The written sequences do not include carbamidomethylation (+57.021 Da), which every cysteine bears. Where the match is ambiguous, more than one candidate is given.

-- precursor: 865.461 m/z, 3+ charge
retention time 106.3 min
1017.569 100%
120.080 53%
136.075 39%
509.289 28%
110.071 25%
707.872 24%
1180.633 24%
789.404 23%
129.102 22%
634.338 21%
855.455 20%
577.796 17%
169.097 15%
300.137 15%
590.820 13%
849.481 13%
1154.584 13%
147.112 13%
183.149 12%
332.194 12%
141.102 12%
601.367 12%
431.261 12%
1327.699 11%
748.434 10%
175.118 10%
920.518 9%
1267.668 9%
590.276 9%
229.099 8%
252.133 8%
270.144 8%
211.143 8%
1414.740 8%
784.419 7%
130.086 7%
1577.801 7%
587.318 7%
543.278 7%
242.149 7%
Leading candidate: LGDEKLQAPMALFYPATFGIVGQK (99%)
PTMs: none | Calculated monoisotopic mass: 2593.3614 Da | Share of listed intensity explained: 91% | Organism: Homo sapiens | Neutral mass: 2593.361 Da
Peak identities:
1017.569 100% (y10)
120.080 53% (Imm-F)
136.075 39% (Imm-Y)
509.289 28% (y10^2+)
110.071 25% (unknown)
707.872 24% (b13^2+)
1180.633 24% (y11)
789.404 23% (b14^2+)
129.102 22% (y1-H2O)
634.338 21% (b12^2+)
855.455 20% (b8)
577.796 17% (b11^2+)
169.097 15% (internal-AP)
300.137 15% (internal-APM)
590.820 13% (y11^2+)
849.481 13% (y8)
1154.584 13% (b11)
147.112 13% (y1)
183.149 12% (unknown)
332.194 12% (y3)
141.102 12% (internal-AP-CO)
601.367 12% (y6)
431.261 12% (y4)
1327.699 11% (y12)
748.434 10% (y7)
175.118 10% (unknown)
920.518 9% (y9)
1267.668 9% (b12)
590.276 9% (unknown)
229.099 8% (internal-PM)
252.133 8% (internal-PAT-H2O)
270.144 8% (internal-PAT)
211.143 8% (unknown)
1414.740 8% (b13)
784.419 7% (b7)
130.086 7% (y1-NH3)
1577.801 7% (b14)
587.318 7% (internal-PATFGI)
543.278 7% (b5)
242.149 7% (internal-LQ)

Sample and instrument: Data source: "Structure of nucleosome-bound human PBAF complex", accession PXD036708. The sample was sourced from Homo sapiens. Experimental condition: strain: Expi293F; material: purified recombinant PBAF complex bound to acetylated nucleosome; treatment: DSS cross-linking with ADP-BeF3. The protease used was trypsin. Tandem mass spectra were obtained on Q Exactive by means of HCD fragmentation.